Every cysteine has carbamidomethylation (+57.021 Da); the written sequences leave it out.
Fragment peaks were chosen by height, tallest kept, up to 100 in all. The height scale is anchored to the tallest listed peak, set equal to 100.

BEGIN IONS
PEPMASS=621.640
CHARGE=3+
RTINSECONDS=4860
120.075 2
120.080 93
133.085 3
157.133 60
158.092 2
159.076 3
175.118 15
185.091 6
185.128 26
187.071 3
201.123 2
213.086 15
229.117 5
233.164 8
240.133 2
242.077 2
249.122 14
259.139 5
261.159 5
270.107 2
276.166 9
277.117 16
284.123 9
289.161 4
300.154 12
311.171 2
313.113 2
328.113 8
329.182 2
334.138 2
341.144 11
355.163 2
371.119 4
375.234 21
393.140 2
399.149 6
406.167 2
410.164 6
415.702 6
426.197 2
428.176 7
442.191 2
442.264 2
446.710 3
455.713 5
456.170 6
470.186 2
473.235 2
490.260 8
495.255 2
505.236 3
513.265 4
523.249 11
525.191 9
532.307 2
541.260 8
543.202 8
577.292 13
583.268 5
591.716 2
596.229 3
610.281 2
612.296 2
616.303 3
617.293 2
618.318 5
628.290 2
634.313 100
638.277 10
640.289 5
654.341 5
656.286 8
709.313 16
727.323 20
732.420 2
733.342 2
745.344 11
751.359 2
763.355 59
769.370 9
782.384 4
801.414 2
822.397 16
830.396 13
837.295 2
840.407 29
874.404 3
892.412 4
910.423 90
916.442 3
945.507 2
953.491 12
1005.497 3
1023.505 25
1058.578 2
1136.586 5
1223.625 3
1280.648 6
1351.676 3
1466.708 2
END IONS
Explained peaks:
- 175.12: y1 +R
- 276.17: y2 +T
- 375.23: y3 +V
- 490.26: y4 +D
- 577.29: y5 +S
- 634.31: y6 +G
- 763.36: y7 +E
- 910.42: y8 +F
- 455.71: y8(2+)
- 1023.51: y9 +I
- 1136.59: y10 +I
- 1223.63: y11 +S
- 1280.65: y12 +G
- 1351.68: y13 +A
- 1466.71: y14 +D
- 782.38: y15(2+) +P
- 185.13: b2 +AI
- 300.15: b3 +D
- 583.27: b6 +PDA
- 640.29: b7 +G
- 727.32: b8 +S
- 840.41: b9 +I
- 953.49: b10 +I
- 158.09: y1-17
- 259.14: y2-17
- 473.24: y4-17
- 616.30: y6-18
- 617.29: y6-17
- 745.34: y7-18
- 892.41: y8-18
- 446.71: y8-18(2+)
- 1005.50: y9-18
- 709.31: b8-18
- 822.40: b9-18
- 157.13: a2
- 612.30: a7
- 159.08: int. DA-28
- 185.09: int. DP-28
- 187.07: int. DA
- 201.12: int. SI
- 213.09: int. DP
- 229.12: int. ID
- 233.16: int. IF-28
- 249.12: int. FE-28
- 261.16: int. IF
- 277.12: int. FE
- 284.12: int. PDA
- 328.11: int. DPD
- 329.18: int. AGSI
- 334.14: int. FEG
- 341.14: int. PDAG
- 399.15: int. DPDA
- 428.18: int. PDAGS
- 541.26: int. PDAGSI
- 120.08: imm. F
First choice: AIDPDAGSIIFEGSDVTR
Confidence in the match: 99%
Modifications: none; Elemental formula: C80H127N21O30; Share of listed intensity explained: 83%; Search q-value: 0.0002; Observed mass: 1861.898 Da; Stretches of unproven order: A1-I2
Further peaks fit a co-eluting peptide: ETGDNTGIFVPDITDNR (3+), giving y2 289.16, y4 505.24, y5 618.32, y6 733.34, y7 830.40

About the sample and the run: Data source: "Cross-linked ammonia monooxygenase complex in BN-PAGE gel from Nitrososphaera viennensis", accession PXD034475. In terms of species, the sample is from Nitrososphaera viennensis EN76. The sample: strain: EN76; material: membrane protein complex (ammonia monooxygenase band); treatment: DSSO cross-linking; medium: freshwater medium with ammonium chloride and pyruvate, continuous culture; extract: DDM membrane extract, BN-PAGE band 7. The peptides come from proteins digested with trypsin. Acquisition: HCD on Q Exactive HF.